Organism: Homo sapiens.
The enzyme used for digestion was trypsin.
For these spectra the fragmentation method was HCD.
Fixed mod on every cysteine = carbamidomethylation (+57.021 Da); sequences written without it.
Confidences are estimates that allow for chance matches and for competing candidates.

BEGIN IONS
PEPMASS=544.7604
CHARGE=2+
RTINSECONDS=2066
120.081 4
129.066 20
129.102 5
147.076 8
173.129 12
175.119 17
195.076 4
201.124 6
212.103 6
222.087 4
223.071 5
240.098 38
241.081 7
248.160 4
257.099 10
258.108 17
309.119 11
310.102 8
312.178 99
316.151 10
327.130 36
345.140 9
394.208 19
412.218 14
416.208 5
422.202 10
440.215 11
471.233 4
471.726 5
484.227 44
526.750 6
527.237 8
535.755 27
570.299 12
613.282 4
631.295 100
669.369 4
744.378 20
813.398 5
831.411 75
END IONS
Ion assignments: 175.119 y1, 312.178 y2, 484.227 y4, 631.295 y5, 316.151 y5²⁺, 744.378 y6, 831.411 y7, 416.208 y7²⁺, 258.108 b2, 345.140 b3, 613.282 y5-H2O, 813.398 y7-H2O, 471.233 y8-H2O²⁺, 471.726 y8-NH3²⁺, 240.098 b2-H2O, 241.081 b2-NH3, 327.130 b3-H2O, 440.215 b4-H2O, 535.755 parent-H2O²⁺, 173.129 SI-CO internal, 201.124 SI internal, 120.081 immonium F
Top hit: EQSIFGDHR
P(correct): 0.99
Formula: C46H69N15O16
Share of listed intensity explained: 78%
Cleavages seen: 6 of 8
From protein: Drebrin (DBN1, Q16643)
Residues: 253-261
Taxon: Homo sapiens
Precursor neutral mass: 1087.506 Da